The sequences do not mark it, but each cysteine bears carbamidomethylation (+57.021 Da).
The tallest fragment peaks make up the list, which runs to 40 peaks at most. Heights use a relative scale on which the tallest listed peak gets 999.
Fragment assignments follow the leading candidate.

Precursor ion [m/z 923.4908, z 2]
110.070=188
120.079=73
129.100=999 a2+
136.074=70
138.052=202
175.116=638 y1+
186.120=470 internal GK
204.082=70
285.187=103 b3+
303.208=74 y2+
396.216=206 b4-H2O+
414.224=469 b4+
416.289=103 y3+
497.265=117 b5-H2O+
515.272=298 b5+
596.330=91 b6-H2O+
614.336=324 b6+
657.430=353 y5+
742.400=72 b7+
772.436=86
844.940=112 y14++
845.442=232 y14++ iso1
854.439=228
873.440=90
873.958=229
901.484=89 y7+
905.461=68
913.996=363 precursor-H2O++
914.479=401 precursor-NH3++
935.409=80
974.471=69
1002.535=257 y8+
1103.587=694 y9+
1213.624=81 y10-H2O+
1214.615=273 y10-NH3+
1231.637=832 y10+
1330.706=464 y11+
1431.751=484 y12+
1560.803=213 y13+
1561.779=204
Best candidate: VGKETVQTTEDQILKR via the M+1 peak (90%)
Modifications: none; Molecular formula: C78H137N23O28; Calculated monoisotopic mass: 1844.0003 Da; Share of listed intensity explained: 84%; Neutral mass: 1844.967 Da (M+1 peak)

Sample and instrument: Source species: Homo sapiens. Sample details: material: liver tissue; method: LC-MS/MS, Q Exactive HF. The proteins underwent trypsin digestion. Ion dissociation was performed by HCD.